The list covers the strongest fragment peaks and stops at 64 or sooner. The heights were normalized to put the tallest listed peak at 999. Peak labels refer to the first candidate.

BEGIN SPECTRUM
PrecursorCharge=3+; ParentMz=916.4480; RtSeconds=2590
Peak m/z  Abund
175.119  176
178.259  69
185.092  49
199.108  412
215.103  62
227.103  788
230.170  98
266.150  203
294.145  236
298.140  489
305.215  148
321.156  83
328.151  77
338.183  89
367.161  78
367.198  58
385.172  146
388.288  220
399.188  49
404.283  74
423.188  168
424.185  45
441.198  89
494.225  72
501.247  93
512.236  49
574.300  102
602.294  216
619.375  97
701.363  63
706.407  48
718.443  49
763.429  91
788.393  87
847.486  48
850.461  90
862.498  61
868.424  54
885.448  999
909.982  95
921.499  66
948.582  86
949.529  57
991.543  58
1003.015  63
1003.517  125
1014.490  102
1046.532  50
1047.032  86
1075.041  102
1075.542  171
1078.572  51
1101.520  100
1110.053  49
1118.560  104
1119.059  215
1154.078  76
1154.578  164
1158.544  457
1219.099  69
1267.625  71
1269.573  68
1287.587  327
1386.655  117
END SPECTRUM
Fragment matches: y(1) (175.119); y(2) (338.183); y(3) (501.247); y(4) (602.294); y(5) (701.363); y(6) (788.393); y(7) (885.448); y(8) (1014.490); y(9) (1101.520); y(10) (1158.544); y(11) (1287.587); y(12) (1386.655); y(13)²⁺ (909.982); y(15)²⁺ (1003.015); y(16)²⁺ (1046.532); y(17)²⁺ (1075.041); y(18)²⁺ (1118.560); y(19)²⁺ (1154.078); b(2) (215.103); b(4) (441.198); b(5) (512.236); y(2)-NH3 (321.156); y(7)-NH3 (868.424); y(11)-H2O (1269.573); y(18)-NH3²⁺ (1110.053); b(3)-H2O (294.145); b(4)-H2O (423.188); b(5)-H2O (494.225); int(PS) (185.092); int(TP) (199.108); int(PE) (227.103); int(PEA) (298.140); int(TPE) (328.151); int(PEAS) (385.172); int(TPEA) (399.188); int(GEK[+304.2071]) (619.375); int(SGEK[+304.2071]) (706.407); int(GEK[+304.2071]V) (718.443); intact tag (305.215); y(15)²⁺ M+1 (1003.517); y(16)²⁺ M+1 (1047.032); y(17)²⁺ M+1 (1075.542); y(18)²⁺ M+1 (1119.059); y(19)²⁺ M+1 (1154.578)
Shortlist: {"[+42.0106]-ATPEASGSGEK[+304.2071]VEGSEPSVTYYR": "99%"}
Mods: acetylation on the N-terminus and a TMTpro tag on K11 | Chemical formula: C112[13C]7H184N28[15N]2O44 | Theoretical neutral mass: 2746.3258 Da

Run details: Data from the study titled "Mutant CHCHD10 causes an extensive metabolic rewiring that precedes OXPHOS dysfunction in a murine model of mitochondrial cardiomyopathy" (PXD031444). The sample was sourced from Mus musculus. The sample: material: heart. Digested with trypsin. The peptide ions were fragmented by HCD; the mass spectrometer was Orbitrap Fusion Lumos.